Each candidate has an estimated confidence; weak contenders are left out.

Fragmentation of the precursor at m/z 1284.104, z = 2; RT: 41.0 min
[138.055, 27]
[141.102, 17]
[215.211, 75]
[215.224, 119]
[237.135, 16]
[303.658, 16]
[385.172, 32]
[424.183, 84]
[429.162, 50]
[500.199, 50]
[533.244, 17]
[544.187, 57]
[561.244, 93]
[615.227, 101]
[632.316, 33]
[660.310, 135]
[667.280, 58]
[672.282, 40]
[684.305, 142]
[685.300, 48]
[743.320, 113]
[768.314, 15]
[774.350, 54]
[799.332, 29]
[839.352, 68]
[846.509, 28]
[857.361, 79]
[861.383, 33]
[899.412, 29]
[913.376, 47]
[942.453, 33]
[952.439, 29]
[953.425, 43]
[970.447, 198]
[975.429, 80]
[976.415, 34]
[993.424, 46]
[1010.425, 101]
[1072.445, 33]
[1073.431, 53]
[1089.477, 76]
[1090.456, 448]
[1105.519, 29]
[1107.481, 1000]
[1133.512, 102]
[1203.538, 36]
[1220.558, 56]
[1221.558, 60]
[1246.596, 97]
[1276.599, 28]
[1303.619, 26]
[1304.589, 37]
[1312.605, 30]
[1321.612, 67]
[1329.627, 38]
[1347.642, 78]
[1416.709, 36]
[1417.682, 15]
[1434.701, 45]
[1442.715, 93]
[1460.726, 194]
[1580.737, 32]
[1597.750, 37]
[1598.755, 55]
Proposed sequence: APTDDDKNIYLTLPPNDHVNSNN 0.99
Mods: none | Formula: C109H167N31O41 | Monoisotopic mass: 2566.1936 Da | Share of listed intensity explained: 83% | Cleavages seen: 14 of 22 | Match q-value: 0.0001 | Neutral mass: 2566.193 Da
Fragment ions:
| m/z | ion |
|---|---|
| 1107.481 | y10 |
| 1090.456 | y10-NH3 |
| 970.447 | b9 |
| 1460.726 | b13 |
| 684.305 | y6 |
| 660.310 | int. PPNDHV |
| 743.320 | b7 |
| 1133.512 | b10 |
| 1010.425 | y9 |
| 615.227 | b6 |
| 1246.596 | b11 |
| 561.244 | int. PPNDH |
| 1442.715 | b13-H2O |
| 424.183 | int. PPND |
| 857.361 | b8 |
| 1347.642 | b12 |
| 1089.477 | y10-H2O |
| 839.352 | b8-H2O |
| 1321.612 | y12 |
| 1221.558 | y11 iso1 |
| 667.280 | y6-NH3 |
| 544.187 | int. PTDDD |
| 1220.558 | y11 |
| 1598.755 | y14 iso1 |
| 500.199 | b5 |
| 429.162 | int. PTDD |
| 913.376 | y8 |
| 1434.701 | y13 |
| 953.425 | b9-NH3 |
| 672.282 | int. PTDDDK |
| 1329.627 | b12-H2O |
| 1597.750 | y14 |
| 1304.589 | y12-NH3 |
| 1203.538 | y11-NH3 |
| 942.453 | b17++ |
| 385.172 | b4 |
| 1580.737 | y14-NH3 |
| 799.332 | y7 |
| 952.439 | b9-H2O |
| 1105.519 | a10 |
| 141.102 | a2 |
| 237.135 | int. HV |
| 1417.682 | y13-NH3 |

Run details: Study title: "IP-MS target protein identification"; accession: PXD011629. Conditions of this sample: material: SDS-PAGE gel band of immunoprecipitate; treatment: immunoprecipitation with monoclonal antibody; extract: antibody pull-down, in-gel digest. Digestion was done with trypsin. Ion dissociation was performed by HCD.